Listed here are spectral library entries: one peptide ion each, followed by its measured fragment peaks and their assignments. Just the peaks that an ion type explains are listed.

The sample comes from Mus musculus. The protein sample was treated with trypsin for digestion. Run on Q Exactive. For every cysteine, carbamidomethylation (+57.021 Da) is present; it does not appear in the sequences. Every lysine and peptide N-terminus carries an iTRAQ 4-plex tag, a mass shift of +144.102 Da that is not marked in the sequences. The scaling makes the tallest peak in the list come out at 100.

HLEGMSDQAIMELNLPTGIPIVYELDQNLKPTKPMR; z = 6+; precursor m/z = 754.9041
104.053 [13] M immonium
136.076 [26] Y immonium
145.109 [12] tag ion
171.113 [14] internal GI
175.119 [15] y_1
181.097 [17] internal PT-H2O
183.149 [100] internal LP-CO
199.108 [19] internal PT
200.139 [9] internal LN-CO
211.144 [69] internal LP
228.134 [17] internal LN
233.095 [10] internal ME-CO
235.144 [15] internal VY-CO
238.118 [59] internal PTG-H2O
244.093 [12] internal DQ
256.129 [56] internal PTG
261.090 [33] internal ME
263.139 [12] internal VY
265.118 [9] internal YE-CO
282.168 [15] b_1
293.113 [13] internal YE
310.212 [28] internal PIV
341.218 [57] internal LNL
369.213 [22] internal LPTG
374.174 [15] internal IME
395.252 [14] b_2
403.212 [25] y_3
448.705 [8] b_7-H2O^2+
457.711 [25] b_7^2+
521.741 [62] b_8^2+
524.295 [20] b_3
557.259 [88] b_9^2+
581.316 [33] b_4
602.316 [10] internal PIVYE
613.802 [19] b_10^2+
684.362 [10] a_5
686.922 [9] y_9^2+
712.357 [31] b_5
742.437 [22] y_10-NH3^2+
743.843 [12] b_12^2+
750.950 [29] y_10^2+
781.377 [9] b_6-H2O
808.463 [18] y_11^2+
856.489 [16] y_6-NH3
865.005 [28] y_12^2+
873.510 [91] y_6
914.415 [40] b_7
929.526 [22] y_13^2+
1011.058 [40] y_14^2+
1042.476 [27] b_8
1060.593 [38] y_15^2+
1113.511 [47] b_9
1145.707 [20] y_7
1157.149 [8] y_17-NH3^2+
1165.660 [39] y_17^2+
1226.596 [19] b_10
Certainty: 99%

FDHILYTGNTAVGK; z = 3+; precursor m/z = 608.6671
110.071 [5] H immonium
136.076 [21] Y immonium
145.097 [2] internal TA-CO
145.108 [7] tag ion
159.077 [2] internal TG
173.092 [2] internal TA
198.088 [3] internal NT-H2O
216.098 [5] internal NT
237.123 [3] internal YT-CO
247.108 [2] internal YT-H2O
255.109 [5] internal TGN-H2O
265.118 [4] internal YT
272.636 [12] b_3^2+
273.119 [6] internal TGN
291.215 [20] y_1
292.178 [3] b_1
322.139 [2] internal YTG
329.178 [22] b_4^2+
348.236 [81] y_2
385.720 [15] b_5^2+
407.205 [24] b_2
447.305 [50] y_3
467.251 [4] b_6^2+
508.770 [5] b_7-H2O^2+
516.269 [26] a_3
518.342 [27] y_4
544.264 [100] b_3
619.390 [11] y_5
629.354 [11] a_4
644.826 [3] b_10-H2O^2+
657.349 [43] b_4
733.435 [3] y_6
770.433 [22] b_5
773.429 [4] y_7-NH3
790.456 [7] y_7
874.479 [4] y_8-NH3
891.504 [5] y_8
933.497 [4] b_6
1016.535 [2] b_7-H2O
Certainty: 99%

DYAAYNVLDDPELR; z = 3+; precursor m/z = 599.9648
136.076 [31] Y immonium
145.108 [2] tag ion
158.092 [2] y_1-NH3
175.119 [14] y_1
186.124 [3] internal NV-CO
199.107 [2] internal PE-CO
201.123 [2] internal LD-CO
214.119 [1] internal NV
227.103 [6] internal PE
229.118 [2] internal LD
257.653 [2] y_4^2+
260.136 [7] b_1
271.176 [4] y_2-NH3
278.113 [7] internal YN
288.203 [27] y_2
340.186 [3] internal PEL
342.129 [2] internal DPE
395.204 [2] a_2
417.244 [1] y_3
423.199 [8] b_2
466.242 [5] a_3
494.237 [37] b_3
496.289 [2] y_4-H2O
497.271 [7] y_4-NH3
514.298 [100] y_4
537.279 [4] a_4
565.274 [71] b_4
629.325 [11] y_5
700.342 [8] a_5
726.338 [1] y_6-H2O
728.338 [18] b_5
744.352 [21] y_6
814.385 [4] a_6
842.381 [30] b_6
857.436 [18] y_7
941.450 [6] b_7
956.505 [2] y_8
1054.539 [3] b_8
Certainty: 99%

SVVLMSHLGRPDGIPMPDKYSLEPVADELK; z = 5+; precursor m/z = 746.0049
102.055 [8] E immonium
110.071 [24] H immonium
136.076 [18] Y immonium
145.109 [24] tag ion
169.134 [34] internal PV-CO
187.071 [8] internal AD
197.128 [19] internal PV
232.141 [27] b_1
291.215 [100] y_1
303.215 [9] a_2
331.210 [47] b_2
383.192 [11] internal PDGI
402.284 [17] a_3
404.299 [70] y_2
430.278 [78] b_3
485.284 [12] internal PDK
498.605 [12] b_13^3+
515.331 [28] y_3-H2O
533.342 [41] y_3
536.301 [10] b_14^3+
543.363 [53] b_4
612.854 [10] b_10^2+
648.369 [40] y_4
718.894 [19] b_12^2+
719.405 [78] y_5
735.380 [11] internal PDKYS
743.432 [16] b_6-H2O
761.436 [10] b_6
803.947 [36] b_14^2+
818.473 [18] y_6
848.465 [17] internal PDKYSL
857.123 [7] b_21^3+
915.529 [28] y_7
946.520 [8] y_14^2+
Certainty: 99%

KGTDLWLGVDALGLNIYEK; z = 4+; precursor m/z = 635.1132
136.076 [25] Y immonium
143.118 [9] internal LG-CO
145.108 [10] tag ion
159.092 [24] W immonium
171.113 [7] internal LG
200.139 [11] internal LN-CO
228.134 [8] internal LN
272.124 [6] internal GVD
291.215 [64] y_1
345.705 [16] b_4^2+
385.208 [8] internal LGVD
402.247 [35] b_5^2+
420.257 [34] y_2
495.287 [40] b_6^2+
551.829 [37] b_7^2+
580.340 [64] b_8^2+
583.320 [74] y_3
687.388 [100] b_10^2+
690.403 [18] b_4
696.406 [16] y_4
722.906 [38] b_11^2+
793.425 [7] y_5-NH3
803.487 [21] b_5
807.959 [12] b_13^2+
810.449 [18] y_5
963.528 [6] y_7-NH3
980.555 [10] y_7
989.566 [19] b_6
1102.651 [7] b_7
1159.673 [7] b_8
Certainty: 99%